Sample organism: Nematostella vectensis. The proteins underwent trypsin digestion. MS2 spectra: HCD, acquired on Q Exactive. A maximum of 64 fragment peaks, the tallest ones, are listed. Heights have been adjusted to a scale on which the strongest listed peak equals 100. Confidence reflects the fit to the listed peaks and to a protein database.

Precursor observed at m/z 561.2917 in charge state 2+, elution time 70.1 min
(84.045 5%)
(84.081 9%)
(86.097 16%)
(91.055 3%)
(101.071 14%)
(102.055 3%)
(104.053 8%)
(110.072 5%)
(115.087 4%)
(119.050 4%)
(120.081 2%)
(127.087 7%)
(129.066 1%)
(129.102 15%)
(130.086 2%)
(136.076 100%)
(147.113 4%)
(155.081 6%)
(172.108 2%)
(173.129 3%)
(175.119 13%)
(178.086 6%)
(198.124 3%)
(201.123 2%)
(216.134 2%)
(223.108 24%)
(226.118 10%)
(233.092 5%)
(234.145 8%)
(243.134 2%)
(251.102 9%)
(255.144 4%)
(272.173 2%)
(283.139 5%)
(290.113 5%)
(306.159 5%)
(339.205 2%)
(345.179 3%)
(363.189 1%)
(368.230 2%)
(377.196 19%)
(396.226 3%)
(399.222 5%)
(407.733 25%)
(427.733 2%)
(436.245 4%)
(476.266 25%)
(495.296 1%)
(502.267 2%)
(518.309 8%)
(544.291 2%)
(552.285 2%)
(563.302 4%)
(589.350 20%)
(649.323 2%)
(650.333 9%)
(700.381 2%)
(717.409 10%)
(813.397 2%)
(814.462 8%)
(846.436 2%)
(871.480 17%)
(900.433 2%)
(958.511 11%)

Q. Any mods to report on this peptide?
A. The answer is no.

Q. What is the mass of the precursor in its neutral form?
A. The m/z less the proton mass (1.00728), all multiplied by 2, is 1120.569 Da.

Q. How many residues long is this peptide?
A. Length: 10 residues.

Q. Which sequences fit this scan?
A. YSGPQLVAMR (confidence 99%)

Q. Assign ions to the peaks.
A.
* 136.076 = imm Y
* 476.266 = y4
* 407.733 = y7++
* 223.108 = a2
* 589.350 = y5
* 377.196 = y3
* 871.480 = y8
* 86.097 = imm L/I
* 101.071 = imm Q
* 175.119 = y1
* 958.511 = y9
* 226.118 = internal PQ
* 717.409 = y6
* 251.102 = b2
* 814.462 = y7
* 104.053 = imm M
* 127.087 = internal GP-CO
* 155.081 = internal GP
* 233.092 = b2-H2O
* 84.045 = imm Q-NH3
* 290.113 = b3-H2O
* 306.159 = y2
* 283.139 = internal GPQ
* 399.222 = y7-NH3++
* 436.245 = y8++
* 198.124 = internal PQ-CO
* 396.226 = internal GPQL
* 427.733 = y8-NH3++
* 700.381 = y6-NH3
* 552.285 = precursor-H2O++
* 339.205 = internal PQL

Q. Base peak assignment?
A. Assignment for m/z 136.076: imm Y, i.e. the immonium ion of tyrosine.

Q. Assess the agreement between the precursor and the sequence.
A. The mass error is -1.0 ppm, as the calculated m/z is 561.2922.

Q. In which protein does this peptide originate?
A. PCI domain-containing protein (NEMVEDRAFT_v1g219029, A7SXG5), residues 274 to 283.

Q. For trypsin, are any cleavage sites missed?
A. None were missed.